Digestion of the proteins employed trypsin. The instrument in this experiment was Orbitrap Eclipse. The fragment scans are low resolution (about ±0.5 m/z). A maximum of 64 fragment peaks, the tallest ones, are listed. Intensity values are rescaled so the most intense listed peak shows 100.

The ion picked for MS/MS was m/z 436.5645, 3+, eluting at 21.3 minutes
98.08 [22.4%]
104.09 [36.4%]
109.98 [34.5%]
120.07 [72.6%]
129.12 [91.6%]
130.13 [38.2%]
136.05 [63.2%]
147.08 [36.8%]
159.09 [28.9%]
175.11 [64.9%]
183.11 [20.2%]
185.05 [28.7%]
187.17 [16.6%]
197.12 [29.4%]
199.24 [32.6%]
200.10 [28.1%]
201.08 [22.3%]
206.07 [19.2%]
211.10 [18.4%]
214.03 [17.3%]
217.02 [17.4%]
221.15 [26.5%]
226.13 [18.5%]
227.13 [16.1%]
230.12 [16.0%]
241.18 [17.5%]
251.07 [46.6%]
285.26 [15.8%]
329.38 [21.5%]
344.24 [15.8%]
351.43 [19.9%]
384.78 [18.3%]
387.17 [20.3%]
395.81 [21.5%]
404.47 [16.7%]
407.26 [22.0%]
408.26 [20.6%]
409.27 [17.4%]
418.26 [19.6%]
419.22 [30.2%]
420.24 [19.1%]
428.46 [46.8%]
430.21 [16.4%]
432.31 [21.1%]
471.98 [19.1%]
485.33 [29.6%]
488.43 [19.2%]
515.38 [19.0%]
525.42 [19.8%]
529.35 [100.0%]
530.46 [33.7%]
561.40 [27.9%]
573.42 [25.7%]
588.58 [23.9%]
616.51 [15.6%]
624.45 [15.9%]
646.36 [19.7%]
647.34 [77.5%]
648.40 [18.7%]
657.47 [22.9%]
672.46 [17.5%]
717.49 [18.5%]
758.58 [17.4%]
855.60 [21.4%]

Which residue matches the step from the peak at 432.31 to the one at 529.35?
The step is 97.04; proline (P) has residue mass 97.05 and matches it.

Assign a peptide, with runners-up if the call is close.
MFSSPTKPASVR
Confidence: 99%

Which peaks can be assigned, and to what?
imm(M) at 104.09; imm(F) at 120.07; y1 at 175.11; a2 at 251.07; y6^2 at 329.38; y3-NH3 or y10^3 at 344.24; y8^2 at 428.46; y4 at 432.31; y9^2 at 471.98; y10^2 at 515.38; y5 at 529.35; y5 iso1 at 530.46; y6 at 657.47; y7 at 758.58; y8 at 855.60

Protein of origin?
Transmembrane protein (TGME49_221180, S8FDY9), residues 729 to 740.

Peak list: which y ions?
y1, y4, y5, y6, y7, y8, y9 and y10.

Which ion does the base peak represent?
Peak m/z 529.35 -> y5: the last 5 residues (PASVR), charge 1+.